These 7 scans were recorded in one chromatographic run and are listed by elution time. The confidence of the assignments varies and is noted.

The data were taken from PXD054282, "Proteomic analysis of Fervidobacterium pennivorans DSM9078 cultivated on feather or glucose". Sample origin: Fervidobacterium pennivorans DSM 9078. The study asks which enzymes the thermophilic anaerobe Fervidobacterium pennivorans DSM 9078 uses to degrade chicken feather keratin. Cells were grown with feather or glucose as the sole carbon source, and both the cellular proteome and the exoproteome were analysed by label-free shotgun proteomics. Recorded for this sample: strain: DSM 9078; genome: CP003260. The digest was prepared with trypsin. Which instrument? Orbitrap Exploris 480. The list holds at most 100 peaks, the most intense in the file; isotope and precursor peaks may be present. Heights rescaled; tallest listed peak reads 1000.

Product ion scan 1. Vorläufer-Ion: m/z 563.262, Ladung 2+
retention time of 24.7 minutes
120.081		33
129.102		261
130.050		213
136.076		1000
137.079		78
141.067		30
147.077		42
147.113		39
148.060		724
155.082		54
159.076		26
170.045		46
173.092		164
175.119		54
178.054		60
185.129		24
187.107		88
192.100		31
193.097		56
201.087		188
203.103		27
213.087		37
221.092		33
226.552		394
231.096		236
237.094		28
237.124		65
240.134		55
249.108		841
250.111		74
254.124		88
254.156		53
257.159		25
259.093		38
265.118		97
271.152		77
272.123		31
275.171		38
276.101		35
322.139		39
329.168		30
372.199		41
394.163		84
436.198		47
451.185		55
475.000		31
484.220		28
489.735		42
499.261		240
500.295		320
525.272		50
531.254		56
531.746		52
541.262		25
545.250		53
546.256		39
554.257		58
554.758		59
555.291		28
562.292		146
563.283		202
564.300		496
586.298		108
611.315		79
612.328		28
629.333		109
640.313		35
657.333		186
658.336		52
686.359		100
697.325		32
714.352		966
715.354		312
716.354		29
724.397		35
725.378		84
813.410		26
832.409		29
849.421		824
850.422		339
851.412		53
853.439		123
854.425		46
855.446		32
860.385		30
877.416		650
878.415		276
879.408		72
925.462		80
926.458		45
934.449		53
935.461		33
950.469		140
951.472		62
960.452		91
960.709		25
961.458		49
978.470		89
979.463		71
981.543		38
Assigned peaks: imm(Y) (136.076), b7 (714.352), y2 (249.108), a8 (849.421), y1 (148.060), b8 (877.416), a8 M+1 (850.422), b7 M+1 (715.354), b8 M+1 (878.415), b4 (499.261), y2-H2O (231.096), y1-H2O (130.050), b6 (657.333), a9 (950.469), a6 (629.333), b5 (586.298), a7 (686.359), internal YT (265.118), b9-H2O (960.452), b9 (978.470), b2-NH3 (254.124), y3-H2O (394.163), imm(Y) M+1 (137.079), b2 (271.152), y2 M+1 (250.111), internal YT-CO (237.124), a9 M+1 (951.472), precursor-H2O(2+) M+1 (554.758), precursor-H2O(2+) (554.257), internal GY-CO (193.097), y4-H2O (451.185), b6 M+1 (658.336), b9-H2O M+1 (961.458), b9(2+) (489.735), internal GYT (322.139), b6-NH3 (640.313), internal GY (221.092), b7-NH3 (697.325), b6(2+) (329.168), b8-NH3 (860.385), internal SA-H2O (141.067), b7 M+2 (716.354), internal SA (159.076)
Assignment: NRLDSAGYTE
Probability correct: 0.99
Share of listed intensity explained: 66%
Bonds covered: 7 of 9
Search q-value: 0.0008

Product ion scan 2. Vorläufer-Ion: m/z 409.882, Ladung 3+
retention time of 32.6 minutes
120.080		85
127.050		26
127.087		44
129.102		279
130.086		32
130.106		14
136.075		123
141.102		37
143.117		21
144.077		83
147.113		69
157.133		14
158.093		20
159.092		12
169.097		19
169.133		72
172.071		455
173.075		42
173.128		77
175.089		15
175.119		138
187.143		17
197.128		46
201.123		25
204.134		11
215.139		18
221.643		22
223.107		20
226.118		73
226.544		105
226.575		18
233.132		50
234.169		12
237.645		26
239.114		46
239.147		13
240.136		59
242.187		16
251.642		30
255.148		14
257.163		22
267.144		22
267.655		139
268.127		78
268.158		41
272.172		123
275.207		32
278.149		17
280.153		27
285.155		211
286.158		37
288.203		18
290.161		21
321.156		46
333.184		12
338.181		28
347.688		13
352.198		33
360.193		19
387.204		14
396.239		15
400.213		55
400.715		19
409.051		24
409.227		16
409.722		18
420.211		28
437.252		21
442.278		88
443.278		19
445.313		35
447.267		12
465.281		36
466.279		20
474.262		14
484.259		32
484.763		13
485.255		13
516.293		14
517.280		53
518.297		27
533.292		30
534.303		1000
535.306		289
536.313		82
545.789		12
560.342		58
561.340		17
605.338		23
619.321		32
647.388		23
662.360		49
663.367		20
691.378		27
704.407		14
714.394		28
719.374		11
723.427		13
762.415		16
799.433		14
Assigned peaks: y1 (175.119), imm(Y) (136.075), y4 (442.278), y7(2+) (400.213), a2 (233.132), y6 (662.360), b2-CH4SO (197.128), y9(2+) (484.259), y5 (605.338), y4(2+) (221.643), y1-NH3 (158.093), y6 M+1 (663.367), y7(2+) M+1 (400.715), y4 M+1 (443.278), y2 (288.203), y9(2+) M+1 (484.763)
Assignment: M(ox)LPAHGYPGLR
Probability correct: 0.90
Share of listed intensity explained: 13%
Bonds covered: 7 of 10
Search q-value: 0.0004

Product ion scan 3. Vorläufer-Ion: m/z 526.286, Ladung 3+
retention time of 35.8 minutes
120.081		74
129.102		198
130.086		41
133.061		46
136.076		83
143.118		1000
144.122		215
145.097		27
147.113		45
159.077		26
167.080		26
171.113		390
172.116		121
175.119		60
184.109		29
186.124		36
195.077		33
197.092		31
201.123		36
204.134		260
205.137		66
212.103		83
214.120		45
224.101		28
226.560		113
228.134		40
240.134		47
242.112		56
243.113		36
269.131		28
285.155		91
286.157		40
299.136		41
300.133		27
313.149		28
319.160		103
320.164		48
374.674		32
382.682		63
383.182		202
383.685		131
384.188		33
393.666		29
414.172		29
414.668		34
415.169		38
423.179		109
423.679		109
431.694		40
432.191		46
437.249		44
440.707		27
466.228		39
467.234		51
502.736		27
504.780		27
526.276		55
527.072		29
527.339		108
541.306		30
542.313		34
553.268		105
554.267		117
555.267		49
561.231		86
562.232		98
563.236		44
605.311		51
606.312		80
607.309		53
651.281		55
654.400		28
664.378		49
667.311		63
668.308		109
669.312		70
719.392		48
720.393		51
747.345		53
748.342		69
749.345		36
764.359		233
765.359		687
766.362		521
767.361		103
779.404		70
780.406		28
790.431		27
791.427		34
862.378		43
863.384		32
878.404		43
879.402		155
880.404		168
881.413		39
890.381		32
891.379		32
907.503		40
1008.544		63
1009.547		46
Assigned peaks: imm(Y) (136.076), y6 (779.404), y8 (1008.544), y1 (175.119), y5 (664.378), y8 M+1 (1009.547), b2 (214.120), y3 (437.249), y7 (907.503), a2 (186.124), b2-NH3 (197.092), y6 M+1 (780.406), y8(2+) (504.780)
Assignment: VNNAGITKDNLVYR
Probability correct: 0.90
Share of listed intensity explained: 7%
Bonds covered: 7 of 13
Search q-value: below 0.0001

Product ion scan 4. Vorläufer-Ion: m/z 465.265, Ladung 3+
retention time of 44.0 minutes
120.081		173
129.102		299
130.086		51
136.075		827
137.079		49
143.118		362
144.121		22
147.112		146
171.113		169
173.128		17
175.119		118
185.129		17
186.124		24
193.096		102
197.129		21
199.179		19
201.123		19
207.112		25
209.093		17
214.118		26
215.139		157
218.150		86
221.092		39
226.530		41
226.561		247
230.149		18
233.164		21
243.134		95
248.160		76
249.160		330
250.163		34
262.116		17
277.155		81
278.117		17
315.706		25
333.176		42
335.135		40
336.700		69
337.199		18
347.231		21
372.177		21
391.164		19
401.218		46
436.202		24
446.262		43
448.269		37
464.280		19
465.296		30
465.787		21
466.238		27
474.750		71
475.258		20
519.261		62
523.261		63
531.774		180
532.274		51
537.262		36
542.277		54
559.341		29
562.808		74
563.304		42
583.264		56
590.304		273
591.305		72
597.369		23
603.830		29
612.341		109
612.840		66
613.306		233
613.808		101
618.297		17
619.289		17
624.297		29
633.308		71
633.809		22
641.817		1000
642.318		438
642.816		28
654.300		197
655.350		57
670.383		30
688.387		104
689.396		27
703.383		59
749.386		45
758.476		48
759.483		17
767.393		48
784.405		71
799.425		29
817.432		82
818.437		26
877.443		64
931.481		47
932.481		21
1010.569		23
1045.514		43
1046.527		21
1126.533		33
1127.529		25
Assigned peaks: a2 (143.118), y1-H2O (129.102), b2 (171.113), y1 (147.112), y11(2+) (612.341), y2 (248.160), y10(2+) (562.808), y11(2+) M+1 (612.840), y1-NH3 (130.086), y7 (758.476), y10(2+) M+1 (563.304), y8(2+) (448.269), y11-NH3(2+) (603.830), y9 (1010.569), a2 M+1 (144.121), y3 (347.231), y2-H2O (230.149), b6-H2O (618.297), b6-NH3 (619.289), y7 M+1 (759.483)
Assignment: AVVNDHGLLQVTK
Probability correct: 0.98
Share of listed intensity explained: 19%
Bonds covered: 8 of 12
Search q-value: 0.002

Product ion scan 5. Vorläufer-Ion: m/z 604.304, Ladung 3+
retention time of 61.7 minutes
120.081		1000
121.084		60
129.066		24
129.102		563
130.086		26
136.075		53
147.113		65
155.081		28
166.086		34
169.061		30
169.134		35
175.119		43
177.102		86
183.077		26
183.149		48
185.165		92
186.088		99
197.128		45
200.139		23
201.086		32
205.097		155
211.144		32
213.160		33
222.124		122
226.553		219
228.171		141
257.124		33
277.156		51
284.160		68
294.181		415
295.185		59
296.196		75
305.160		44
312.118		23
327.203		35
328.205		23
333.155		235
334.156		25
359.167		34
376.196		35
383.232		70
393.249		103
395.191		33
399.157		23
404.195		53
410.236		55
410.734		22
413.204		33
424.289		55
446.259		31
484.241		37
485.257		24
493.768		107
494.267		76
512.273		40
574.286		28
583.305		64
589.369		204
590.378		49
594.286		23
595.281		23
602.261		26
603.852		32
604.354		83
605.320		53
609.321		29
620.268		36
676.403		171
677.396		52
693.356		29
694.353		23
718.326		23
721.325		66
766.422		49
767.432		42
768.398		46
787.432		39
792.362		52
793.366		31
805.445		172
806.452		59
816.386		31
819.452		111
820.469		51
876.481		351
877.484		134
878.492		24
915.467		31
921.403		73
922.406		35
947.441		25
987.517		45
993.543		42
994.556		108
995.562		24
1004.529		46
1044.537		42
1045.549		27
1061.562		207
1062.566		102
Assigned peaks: imm(F) (120.081), y1-H2O (129.102), y2-H2O (228.171), y7 (819.452), b9 (921.403), b7 (721.325), y1 (147.113), imm(F) M+1 (121.084), y7(2+) (410.236), imm(Y) (136.075), b8 (792.362), b9 M+1 (922.406), b3 (359.167), y4 (446.259), b8 M+1 (793.366), y5 (609.321), internal PLYEA (574.286), y1-NH3 (130.086), y7(2+) M+1 (410.734)
Assignment: DRSASFGAEAPLYEAVK
Probability correct: 0.85
Share of listed intensity explained: 31%
Bonds covered: 8 of 16
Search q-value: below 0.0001

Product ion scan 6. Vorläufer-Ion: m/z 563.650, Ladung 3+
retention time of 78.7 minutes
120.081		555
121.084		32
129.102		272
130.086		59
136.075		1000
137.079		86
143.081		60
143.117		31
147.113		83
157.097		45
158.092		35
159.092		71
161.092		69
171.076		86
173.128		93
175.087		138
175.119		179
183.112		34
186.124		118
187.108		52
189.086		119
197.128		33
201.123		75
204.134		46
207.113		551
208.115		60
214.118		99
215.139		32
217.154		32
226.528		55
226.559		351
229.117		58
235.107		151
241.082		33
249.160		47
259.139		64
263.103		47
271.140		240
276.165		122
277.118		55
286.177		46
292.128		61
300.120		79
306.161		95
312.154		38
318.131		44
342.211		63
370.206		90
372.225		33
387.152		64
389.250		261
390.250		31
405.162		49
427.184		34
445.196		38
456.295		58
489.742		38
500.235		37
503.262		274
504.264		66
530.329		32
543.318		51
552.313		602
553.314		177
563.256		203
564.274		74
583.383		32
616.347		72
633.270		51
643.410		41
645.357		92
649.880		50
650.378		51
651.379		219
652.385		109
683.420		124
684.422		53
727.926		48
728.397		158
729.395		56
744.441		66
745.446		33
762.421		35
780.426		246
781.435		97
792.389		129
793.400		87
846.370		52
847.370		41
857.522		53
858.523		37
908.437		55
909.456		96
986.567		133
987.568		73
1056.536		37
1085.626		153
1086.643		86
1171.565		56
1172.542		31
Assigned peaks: imm(Y) (136.075), a2 (207.113), y4 (503.262), y1-H2O (129.102), internal GVN (271.140), y9 (1085.626), b2 (235.107), y8 (986.567), y2-H2O (186.124), internal GVNV (370.206), imm(Y) M+1 (137.079), y1 (147.113), y8 M+1 (987.568), y5 (616.347), imm(W) (159.092), y4 M+1 (504.264), y6 (744.441), b3 (292.128), a2 M+1 (208.115), y1-NH3 (130.086), y7 (857.522), y2-NH3 (187.108), y9(2+) (543.318), y11(2+) M+1 (650.378), y11(2+) (649.880), y13(2+) (727.926), y2 (204.134), y7 M+1 (858.523), y6 M+1 (745.446)
Assignment: AYGVNVVEIKLPW(ox)GK
Probability correct: 0.70

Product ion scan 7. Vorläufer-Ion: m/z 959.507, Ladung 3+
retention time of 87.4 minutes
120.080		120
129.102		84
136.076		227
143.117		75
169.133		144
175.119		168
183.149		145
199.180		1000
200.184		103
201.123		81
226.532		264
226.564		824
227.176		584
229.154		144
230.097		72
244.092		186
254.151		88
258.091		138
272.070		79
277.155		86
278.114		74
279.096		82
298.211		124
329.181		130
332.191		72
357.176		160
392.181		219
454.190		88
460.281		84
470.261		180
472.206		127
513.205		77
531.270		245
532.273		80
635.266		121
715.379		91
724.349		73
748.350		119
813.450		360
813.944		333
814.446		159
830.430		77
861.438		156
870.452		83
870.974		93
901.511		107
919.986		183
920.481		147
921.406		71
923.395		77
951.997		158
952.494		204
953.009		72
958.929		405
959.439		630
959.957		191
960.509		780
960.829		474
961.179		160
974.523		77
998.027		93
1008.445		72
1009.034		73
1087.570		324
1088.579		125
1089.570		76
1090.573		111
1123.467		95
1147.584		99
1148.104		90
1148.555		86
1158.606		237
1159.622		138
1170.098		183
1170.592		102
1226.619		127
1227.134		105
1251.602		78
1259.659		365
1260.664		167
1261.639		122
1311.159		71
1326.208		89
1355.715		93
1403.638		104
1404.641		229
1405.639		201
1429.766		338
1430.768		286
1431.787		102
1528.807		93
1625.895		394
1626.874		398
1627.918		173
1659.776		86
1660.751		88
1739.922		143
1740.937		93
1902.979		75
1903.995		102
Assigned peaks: a2 (199.180), b2 (227.176), y16 (1625.895), y12 (1259.659), y16(2+) (813.450), y14 (1429.766), y10 (1087.570), y14 M+1 (1430.768), y11 (1158.606), imm(Y) (136.076), internal IDY (392.181), y18(2+) M+1 (952.494), internal AGD (244.092), b5 (470.261), y12 M+1 (1260.664), internal IAGD (357.176), y18(2+) (951.997), b8 (861.438), y17 (1739.922), y10 M+1 (1088.579), b3 (298.211), y23(2+) (1261.639), y8 (901.511), a2 M+1 (200.184), y18 M+1 (1903.995), y21(2+) (1147.584), y15 (1528.807), y17 M+1 (1740.937), y13-NH3 (1355.715), y14(2+) (715.379), internal PVG (254.151), internal YI (277.155), y4 (460.281), y1-H2O (129.102), y17(2+) (870.452), internal DY (279.096), b11 (1251.602), b9 (974.523), y18 (1902.979), internal YN (278.114), y3 (332.191)
Assignment: LIAGDIDYIYNPVGLTAGEAEQLKGQK
Probability correct: 0.99
Share of listed intensity explained: 43%
Bonds covered: 17 of 26
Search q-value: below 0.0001